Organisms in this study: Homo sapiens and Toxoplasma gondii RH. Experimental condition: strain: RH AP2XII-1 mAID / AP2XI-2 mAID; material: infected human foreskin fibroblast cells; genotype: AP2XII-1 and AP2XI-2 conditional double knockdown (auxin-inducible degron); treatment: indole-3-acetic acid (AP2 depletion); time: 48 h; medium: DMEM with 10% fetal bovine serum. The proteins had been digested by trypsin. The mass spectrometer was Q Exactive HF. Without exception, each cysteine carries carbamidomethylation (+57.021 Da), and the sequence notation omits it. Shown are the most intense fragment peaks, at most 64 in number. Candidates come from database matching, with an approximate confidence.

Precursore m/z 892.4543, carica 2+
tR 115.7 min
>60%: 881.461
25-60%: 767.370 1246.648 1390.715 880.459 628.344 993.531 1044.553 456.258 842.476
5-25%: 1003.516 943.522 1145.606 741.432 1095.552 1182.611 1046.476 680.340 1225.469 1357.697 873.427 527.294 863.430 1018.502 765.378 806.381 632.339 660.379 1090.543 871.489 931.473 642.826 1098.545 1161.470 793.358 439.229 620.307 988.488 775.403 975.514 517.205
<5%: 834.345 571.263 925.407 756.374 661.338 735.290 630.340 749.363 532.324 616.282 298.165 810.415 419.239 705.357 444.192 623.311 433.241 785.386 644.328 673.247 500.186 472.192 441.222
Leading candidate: ISSSYTTTTTITAPPSR
Confidence: firm
Monoisotopic mass: 1782.9000 Da; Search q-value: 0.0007; Protein match: Stearoyl-CoA desaturase (SCD, O00767)
Peaks accounted for: y4-NH3 (439.229), y4 (456.258), y5 (527.294), y6 (628.344), y13^2 (705.357), y7 (741.432), y8 (842.476), y9 (943.522), y10 (1044.553), y11 (1145.606), y12 (1246.648)